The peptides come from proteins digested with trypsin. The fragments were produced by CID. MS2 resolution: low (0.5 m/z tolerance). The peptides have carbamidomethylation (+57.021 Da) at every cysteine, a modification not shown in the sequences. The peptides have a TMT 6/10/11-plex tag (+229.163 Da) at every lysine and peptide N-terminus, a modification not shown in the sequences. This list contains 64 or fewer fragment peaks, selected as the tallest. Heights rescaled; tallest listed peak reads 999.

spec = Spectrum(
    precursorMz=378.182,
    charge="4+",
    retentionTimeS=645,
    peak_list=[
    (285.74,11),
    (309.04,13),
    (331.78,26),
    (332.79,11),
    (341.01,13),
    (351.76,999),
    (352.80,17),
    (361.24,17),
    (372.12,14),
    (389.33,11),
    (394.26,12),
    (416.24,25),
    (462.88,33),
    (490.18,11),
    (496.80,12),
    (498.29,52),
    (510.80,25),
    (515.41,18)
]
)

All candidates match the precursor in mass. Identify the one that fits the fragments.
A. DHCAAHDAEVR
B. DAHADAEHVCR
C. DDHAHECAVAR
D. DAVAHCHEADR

DAVAHCHEADR, candidate D.

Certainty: almost certain, 99%
Ion assignments: 416.24 is b2; 462.88 is y7++; 510.80 is b7++